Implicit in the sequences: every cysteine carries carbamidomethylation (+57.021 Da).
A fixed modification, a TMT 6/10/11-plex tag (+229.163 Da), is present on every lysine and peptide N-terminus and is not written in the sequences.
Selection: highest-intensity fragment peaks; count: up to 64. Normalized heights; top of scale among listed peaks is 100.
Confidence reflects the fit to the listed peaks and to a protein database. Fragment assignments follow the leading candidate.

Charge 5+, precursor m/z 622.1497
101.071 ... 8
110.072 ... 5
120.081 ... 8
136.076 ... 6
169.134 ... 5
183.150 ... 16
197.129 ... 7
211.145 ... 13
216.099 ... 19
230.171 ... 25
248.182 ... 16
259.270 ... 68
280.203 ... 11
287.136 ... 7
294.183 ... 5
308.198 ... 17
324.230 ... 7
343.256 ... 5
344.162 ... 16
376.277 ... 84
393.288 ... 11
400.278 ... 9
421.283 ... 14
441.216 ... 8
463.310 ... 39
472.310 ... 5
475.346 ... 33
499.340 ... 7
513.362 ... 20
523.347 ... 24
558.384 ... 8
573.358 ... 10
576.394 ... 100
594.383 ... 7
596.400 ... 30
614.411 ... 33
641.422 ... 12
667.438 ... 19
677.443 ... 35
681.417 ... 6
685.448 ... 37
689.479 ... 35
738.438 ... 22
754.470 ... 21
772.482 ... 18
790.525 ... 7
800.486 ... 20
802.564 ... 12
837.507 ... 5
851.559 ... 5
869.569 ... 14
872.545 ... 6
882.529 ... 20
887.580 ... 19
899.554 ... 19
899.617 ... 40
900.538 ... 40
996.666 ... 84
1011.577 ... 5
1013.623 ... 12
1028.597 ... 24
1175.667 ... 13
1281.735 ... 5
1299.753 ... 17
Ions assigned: y1+ +K at 376.277 | y2+ +V at 475.346 | y3+ +T at 576.394 | y4+ +T at 677.443 | y5+ +L at 790.525 | y6+ +P at 887.580 | b1+ +L at 343.256 | b2+ +G at 400.278 | b3+ +L at 513.362 | b4+ +T at 614.411 | b5+ +A at 685.448 | b6+ +S at 772.482 | b7+ +Q at 900.538 | b8+ +I at 1013.623 | b11+ +SQA at 1299.753 | y3-H2O+ at 558.384 | y6-H2O+ at 869.569 | b4-H2O+ at 596.400 | b5-H2O+ at 667.438 | b6-H2O+ at 754.470 | b7-H2O+ at 882.529 | b11-H2O+ at 1281.735 | a7+ at 872.545 | int PL-CO at 183.150 | int PL at 211.145 | int SQ at 216.099 | int ASQ at 287.136 | imm(Q) at 101.071 | cleaved tag at 230.171
Proposed peptide: LGLTASQISQALM[Oxidation]SQTSQEPLTTVK (firm)
Mods: oxidation on M13 | Molecular formula: C128[13C]8H234N32[15N]2O45S | Calculated mass: 3105.6997 Da | Precursor error: +4.0 ppm | Bond coverage: 15 of 24 | From protein: Swarming motility protein SwrC (swrC, O31501) | Species: Bacillus subtilis | Observed mass: 3105.712 Da | Order taken from the database: S9-A11, L12-E19

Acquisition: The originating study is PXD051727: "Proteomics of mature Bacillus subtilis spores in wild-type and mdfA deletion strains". This one is from Bacillus subtilis PY79. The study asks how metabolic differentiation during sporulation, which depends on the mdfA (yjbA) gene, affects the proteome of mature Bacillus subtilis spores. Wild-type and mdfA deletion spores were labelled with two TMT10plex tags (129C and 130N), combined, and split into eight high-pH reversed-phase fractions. Sample conditions: strain: PY79; material: mature spores; extract: high pH reversed-phase peptide fraction; fraction: 7. Digestion protease: trypsin. The instrument in this experiment was Orbitrap Fusion.